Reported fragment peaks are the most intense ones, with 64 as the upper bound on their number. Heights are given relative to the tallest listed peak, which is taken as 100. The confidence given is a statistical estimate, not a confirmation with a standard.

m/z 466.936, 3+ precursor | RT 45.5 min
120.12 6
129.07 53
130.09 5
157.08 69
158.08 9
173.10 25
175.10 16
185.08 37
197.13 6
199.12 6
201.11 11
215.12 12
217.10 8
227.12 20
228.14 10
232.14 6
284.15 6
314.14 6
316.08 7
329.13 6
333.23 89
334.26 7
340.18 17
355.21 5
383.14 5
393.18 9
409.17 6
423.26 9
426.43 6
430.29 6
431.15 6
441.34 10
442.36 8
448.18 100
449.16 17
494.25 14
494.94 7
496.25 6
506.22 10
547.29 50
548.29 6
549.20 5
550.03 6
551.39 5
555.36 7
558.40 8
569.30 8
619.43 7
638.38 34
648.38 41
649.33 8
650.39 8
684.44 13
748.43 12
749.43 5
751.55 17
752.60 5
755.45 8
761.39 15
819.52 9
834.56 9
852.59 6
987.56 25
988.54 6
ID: ALVKPEITVDTGR, probability 0.99
Theoretical neutral mass: 1397.7878 Da | Share of listed intensity explained: 60% | Bond coverage: 10 of 12 | Precursor neutral mass: 1397.786 Da
Assigned peaks:
y1 175.10
y2 232.14
y3 333.23
y4 448.18
y5 547.29
y6 648.38
y7 761.39
y9 987.56
y9++ 494.25
y10++ 558.40
b2 185.08
b3 284.15
b6 638.38
b7 751.55
b8 852.59
y2-NH3 215.12
y4-H2O 430.29
y1-H2O or a2 157.08
y4 M+1 449.16
y5 M+1 548.29
y6 M+1 649.33
b7 M+1 752.60
y9 M+1 988.54

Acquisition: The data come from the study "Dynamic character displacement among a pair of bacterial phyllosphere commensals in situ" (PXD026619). Organisms in this study: Rhizobium sp. Leaf68 and Sphingomonas sp. Leaf257. Peptides were generated by digestion with trypsin. MS2 spectra: HCD, acquired on Orbitrap Fusion. MS2 resolution: low (0.5 m/z tolerance).